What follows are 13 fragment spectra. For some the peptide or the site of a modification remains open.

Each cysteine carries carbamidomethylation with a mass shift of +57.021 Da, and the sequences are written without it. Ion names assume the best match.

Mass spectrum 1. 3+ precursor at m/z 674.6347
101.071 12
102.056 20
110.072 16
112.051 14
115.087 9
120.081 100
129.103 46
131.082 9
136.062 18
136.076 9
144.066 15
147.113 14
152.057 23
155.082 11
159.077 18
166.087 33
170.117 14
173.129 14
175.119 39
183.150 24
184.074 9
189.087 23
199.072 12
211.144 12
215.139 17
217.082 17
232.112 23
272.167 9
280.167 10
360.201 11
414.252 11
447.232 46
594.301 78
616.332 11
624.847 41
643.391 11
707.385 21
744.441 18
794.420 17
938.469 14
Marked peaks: nothing assigned
ID: unassigned

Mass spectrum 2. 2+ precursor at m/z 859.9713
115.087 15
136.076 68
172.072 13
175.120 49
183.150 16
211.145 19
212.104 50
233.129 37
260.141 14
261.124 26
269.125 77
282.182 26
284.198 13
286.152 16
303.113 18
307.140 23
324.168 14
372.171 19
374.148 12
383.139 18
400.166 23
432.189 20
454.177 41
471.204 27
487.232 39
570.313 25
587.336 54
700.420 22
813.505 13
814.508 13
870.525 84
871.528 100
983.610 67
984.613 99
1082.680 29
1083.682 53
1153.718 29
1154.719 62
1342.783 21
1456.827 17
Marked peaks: nothing assigned
ID: none found

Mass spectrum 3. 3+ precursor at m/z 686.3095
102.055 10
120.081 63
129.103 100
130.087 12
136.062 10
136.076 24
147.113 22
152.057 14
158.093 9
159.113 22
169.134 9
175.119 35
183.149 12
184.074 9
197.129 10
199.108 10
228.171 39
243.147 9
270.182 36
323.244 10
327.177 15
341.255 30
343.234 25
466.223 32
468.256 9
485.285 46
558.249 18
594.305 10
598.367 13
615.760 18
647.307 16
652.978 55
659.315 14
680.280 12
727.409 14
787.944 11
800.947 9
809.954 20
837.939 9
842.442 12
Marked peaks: nothing assigned
ID: unassigned

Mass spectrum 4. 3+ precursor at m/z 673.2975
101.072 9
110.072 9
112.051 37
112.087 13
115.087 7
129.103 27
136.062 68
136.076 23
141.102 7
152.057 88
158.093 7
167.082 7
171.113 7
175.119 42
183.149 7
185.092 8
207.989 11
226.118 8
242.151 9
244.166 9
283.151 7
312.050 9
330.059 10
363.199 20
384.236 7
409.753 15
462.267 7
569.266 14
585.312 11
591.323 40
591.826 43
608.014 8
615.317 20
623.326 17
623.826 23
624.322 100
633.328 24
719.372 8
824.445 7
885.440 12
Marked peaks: nothing assigned
ID: unassigned

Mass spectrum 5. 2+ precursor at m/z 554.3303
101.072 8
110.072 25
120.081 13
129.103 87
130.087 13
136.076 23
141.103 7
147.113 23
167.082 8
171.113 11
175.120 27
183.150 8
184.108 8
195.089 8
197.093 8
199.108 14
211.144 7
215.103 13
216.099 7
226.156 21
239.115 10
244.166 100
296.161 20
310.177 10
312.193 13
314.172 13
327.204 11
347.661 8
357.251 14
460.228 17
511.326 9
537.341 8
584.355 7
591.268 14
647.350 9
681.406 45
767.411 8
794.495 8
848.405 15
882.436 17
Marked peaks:
y6: 681.406
y1: 175.120
b3-H2O: 296.161
b3: 314.172
b2: 215.103
b2-H2O: 197.093
y7: 794.495
y5: 584.355
ID: (ac)-ATVLPPPSKR
Confidence: 90%
Mods: acetylation on the N-terminus
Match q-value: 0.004
Order taken from the database: A1-T2, P6-K9

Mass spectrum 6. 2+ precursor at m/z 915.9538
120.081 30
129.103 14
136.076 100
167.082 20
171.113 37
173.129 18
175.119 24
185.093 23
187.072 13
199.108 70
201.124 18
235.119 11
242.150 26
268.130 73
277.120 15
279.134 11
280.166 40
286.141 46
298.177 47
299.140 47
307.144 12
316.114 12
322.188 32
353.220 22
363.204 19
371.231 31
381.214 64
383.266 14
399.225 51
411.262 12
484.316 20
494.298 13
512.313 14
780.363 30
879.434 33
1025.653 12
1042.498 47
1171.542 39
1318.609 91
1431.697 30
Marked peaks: nothing assigned
ID: no confident match

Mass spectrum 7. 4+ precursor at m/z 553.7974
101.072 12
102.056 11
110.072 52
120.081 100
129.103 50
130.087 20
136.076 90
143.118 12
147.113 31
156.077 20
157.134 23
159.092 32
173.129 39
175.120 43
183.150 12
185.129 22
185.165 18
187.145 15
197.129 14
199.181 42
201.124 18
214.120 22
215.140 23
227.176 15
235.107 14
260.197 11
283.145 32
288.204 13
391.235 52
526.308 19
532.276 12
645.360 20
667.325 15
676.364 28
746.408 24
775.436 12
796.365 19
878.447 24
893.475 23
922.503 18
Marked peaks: nothing assigned
ID: unassigned

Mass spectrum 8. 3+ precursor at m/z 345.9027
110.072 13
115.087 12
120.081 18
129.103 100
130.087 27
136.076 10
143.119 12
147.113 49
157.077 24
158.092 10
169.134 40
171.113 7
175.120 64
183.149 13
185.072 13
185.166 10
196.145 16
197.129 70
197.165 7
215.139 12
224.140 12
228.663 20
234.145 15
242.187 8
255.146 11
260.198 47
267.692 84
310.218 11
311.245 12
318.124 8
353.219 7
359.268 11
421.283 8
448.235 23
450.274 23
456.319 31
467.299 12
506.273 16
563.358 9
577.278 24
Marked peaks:
y1-H2O: 129.103
y1: 147.113
y2: 260.198
y4: 456.319
y1-NH3: 130.087
b4-NH3: 450.274
y4++: 228.663
b2-H2O: 224.140
b4: 467.299
y3: 359.268
b5-NH3: 563.358
y2-H2O: 242.187
b3-NH3: 353.219
ID: QLKPIPVIK
Confidence: 95%
Mods: none
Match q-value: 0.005
Order taken from the database: Q1-P4

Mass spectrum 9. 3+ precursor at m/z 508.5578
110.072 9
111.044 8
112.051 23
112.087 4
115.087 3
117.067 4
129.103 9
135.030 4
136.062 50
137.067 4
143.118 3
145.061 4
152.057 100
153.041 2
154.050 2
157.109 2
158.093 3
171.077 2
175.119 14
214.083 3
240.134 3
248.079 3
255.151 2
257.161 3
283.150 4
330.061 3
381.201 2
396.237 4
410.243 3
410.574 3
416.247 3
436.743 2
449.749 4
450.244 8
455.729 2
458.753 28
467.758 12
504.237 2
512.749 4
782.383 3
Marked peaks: nothing assigned
ID: no peptide assigned

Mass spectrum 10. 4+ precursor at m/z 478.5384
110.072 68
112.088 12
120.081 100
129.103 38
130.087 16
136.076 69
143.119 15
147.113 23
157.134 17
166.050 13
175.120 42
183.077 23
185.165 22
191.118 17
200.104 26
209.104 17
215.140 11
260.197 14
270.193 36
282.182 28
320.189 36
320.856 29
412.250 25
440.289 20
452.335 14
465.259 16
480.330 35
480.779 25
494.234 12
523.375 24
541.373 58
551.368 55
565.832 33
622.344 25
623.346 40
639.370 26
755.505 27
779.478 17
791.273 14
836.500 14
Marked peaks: nothing assigned
ID: none found

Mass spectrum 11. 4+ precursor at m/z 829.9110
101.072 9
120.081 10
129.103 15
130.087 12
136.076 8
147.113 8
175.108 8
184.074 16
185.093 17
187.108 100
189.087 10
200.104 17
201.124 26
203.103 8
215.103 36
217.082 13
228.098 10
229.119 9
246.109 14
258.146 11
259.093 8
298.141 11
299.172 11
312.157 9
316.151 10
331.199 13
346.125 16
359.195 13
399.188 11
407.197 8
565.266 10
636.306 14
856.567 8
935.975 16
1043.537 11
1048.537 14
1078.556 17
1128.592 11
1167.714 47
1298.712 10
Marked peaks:
y1-H2O: 129.103
y1-NH3: 130.087
y2-H2O: 258.146
y18++: 1128.592
imm. F: 120.081
imm. Y: 136.076
y1: 147.113
ID: AVPPEGFEAYFGKPPYYRFIEPDRDVEK
Confidence: 55%
Runners-up: QTYQTGSKALFFGQCKDQNETWVPLIEK - 5%; other - 40%
More than one peptide fits the precursor and some of the fragments.

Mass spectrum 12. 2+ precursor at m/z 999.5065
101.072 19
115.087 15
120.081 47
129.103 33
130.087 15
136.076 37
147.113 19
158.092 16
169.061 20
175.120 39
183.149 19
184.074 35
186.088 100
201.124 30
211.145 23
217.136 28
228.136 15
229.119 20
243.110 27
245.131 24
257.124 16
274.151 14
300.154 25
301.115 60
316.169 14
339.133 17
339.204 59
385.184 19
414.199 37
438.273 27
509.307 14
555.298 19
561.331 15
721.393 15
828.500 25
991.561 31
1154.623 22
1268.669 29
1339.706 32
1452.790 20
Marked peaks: nothing assigned
ID: not identified

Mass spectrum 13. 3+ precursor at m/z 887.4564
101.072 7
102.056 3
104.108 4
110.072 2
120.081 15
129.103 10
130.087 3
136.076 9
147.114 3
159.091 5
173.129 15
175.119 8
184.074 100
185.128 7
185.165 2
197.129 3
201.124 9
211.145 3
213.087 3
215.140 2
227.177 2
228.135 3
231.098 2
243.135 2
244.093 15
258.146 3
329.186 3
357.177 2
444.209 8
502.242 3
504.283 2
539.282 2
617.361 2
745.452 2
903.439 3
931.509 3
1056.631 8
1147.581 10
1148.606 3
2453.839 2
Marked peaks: nothing assigned
ID: no confident match

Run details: Species of origin: Neurospora crassa. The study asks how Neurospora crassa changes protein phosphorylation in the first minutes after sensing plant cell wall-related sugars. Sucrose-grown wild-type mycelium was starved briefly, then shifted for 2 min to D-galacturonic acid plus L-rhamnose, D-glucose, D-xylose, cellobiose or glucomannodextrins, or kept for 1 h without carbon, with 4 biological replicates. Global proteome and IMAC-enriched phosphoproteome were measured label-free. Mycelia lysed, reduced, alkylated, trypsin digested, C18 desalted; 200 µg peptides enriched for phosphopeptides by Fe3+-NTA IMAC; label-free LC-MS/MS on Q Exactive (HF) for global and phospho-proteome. The sample was digested using trypsin.